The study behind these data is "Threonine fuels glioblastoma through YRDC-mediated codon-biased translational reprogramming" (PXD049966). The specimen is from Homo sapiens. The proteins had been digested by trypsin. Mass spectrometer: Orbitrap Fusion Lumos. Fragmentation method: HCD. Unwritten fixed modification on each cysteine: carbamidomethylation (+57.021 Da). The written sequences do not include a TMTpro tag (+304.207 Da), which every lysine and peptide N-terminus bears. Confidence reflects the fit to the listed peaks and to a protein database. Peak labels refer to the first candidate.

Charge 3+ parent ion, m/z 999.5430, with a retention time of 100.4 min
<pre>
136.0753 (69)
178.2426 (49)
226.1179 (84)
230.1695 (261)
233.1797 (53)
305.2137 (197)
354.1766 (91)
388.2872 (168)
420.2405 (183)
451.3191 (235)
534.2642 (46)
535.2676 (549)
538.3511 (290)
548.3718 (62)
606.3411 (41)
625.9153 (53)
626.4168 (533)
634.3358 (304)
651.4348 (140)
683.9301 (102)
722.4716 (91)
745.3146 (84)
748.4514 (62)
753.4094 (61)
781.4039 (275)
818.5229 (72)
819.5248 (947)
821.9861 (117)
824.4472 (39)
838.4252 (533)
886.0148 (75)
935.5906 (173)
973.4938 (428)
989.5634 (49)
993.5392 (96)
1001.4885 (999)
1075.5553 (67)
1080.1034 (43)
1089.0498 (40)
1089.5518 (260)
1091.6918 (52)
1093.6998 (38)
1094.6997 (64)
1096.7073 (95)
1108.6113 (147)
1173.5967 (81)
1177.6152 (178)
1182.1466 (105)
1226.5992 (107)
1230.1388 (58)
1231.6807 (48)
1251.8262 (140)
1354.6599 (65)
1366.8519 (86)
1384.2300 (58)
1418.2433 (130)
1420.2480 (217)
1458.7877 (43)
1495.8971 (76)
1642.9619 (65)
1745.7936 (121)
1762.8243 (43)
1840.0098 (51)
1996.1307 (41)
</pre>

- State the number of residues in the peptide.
  Its length is 18 residues.

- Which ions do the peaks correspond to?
  y1: 451.3191
y2: 538.3511
y3: 651.4348
y4: 722.4716
y5: 819.5248
y6: 1251.8262
y6²⁺: 626.4168
y7: 1366.8519
y7²⁺: 683.9301
y8: 1495.8971
y8²⁺: 748.4514
y9: 1642.9619
y9²⁺: 821.9861
y10²⁺: 886.0148
y12: 1996.1307
y13²⁺: 1080.1034
y14²⁺: 1108.6113
y15²⁺: 1182.1466
y16²⁺: 1231.6807
b1: 420.2405
b2: 535.2676
b3: 634.3358
b4: 781.4039
b5: 838.4252
b6: 1001.4885
b8: 1226.5992
b9: 1354.6599
b12: 1745.7936
b13²⁺: 1089.5518
b15²⁺: 1173.5967
b16²⁺: 1230.1388
y12-H2O²⁺: 989.5634
a3: 606.3411
a4: 753.4094
a6: 973.4938
precursor-H2O³⁺: 993.5392
int PQ: 226.1179
int PQQ: 354.1766
int PQQFED: 745.3146
int FEDK: 824.4472
imm. Y: 136.0753
intact tag: 305.2137

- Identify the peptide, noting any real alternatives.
  DDVFGYPQQFEDKPALSK
Probability: 99%

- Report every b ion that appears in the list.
  b1, b2, b3, b4, b5, b6, b8, b9, b12, b13, b15 and b16.

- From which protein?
  Ubiquitin carboxyl-terminal hydrolase 9X (USP9X, Q93008), residues 1615 to 1632.

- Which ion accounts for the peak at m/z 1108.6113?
  The ion observed at m/z 1108.6113 is y14²⁺. It represents the last 14 residues (GYPQQFEDKPALSK), charge 2+.